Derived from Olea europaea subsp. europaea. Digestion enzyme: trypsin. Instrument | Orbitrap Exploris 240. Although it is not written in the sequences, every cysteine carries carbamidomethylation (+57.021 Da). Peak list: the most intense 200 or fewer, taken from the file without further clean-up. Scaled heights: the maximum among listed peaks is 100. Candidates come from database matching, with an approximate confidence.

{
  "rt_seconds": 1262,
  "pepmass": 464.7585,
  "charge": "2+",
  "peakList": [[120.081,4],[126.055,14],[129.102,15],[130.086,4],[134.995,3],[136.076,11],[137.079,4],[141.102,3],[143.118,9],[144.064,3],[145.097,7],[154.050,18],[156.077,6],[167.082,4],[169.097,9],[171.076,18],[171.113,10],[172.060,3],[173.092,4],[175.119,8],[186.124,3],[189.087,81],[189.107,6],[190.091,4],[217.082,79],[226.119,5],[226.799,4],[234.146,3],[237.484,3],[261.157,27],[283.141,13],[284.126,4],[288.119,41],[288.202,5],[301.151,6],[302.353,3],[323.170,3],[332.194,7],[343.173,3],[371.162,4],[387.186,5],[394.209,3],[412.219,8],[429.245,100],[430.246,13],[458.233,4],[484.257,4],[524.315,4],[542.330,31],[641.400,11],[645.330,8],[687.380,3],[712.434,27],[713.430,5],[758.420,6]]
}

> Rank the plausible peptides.
SEAVLPANK
Conf.: secure
Other contenders: none close

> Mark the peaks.
129.102: y1-H2O
130.086: y1-NH3
141.102: PA-CO internal
143.118: AV-CO internal
169.097: PA internal
171.113: AV internal
189.087: a2
190.091: a2 isotope
217.082: b2
261.157: y2
283.141: PAN internal
288.119: b3
332.194: y3
387.186: b4
412.219: y4-NH3
429.245: y4
430.246: y4 isotope
542.330: y5
641.400: y6
712.434: y7

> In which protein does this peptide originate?
Gnk2-homologous domain-containing protein (OLEA9_A061082, A0A8S0PDB5), residues 162 to 170; number of other genes with the same peptide: 1.

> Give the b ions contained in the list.
b2, b3 and b4.

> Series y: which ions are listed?
y2, y3, y4, y5, y6 and y7.

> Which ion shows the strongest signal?
The m/z 429.245 peak is y4, meaning the last 4 residues (PANK), charge 1+.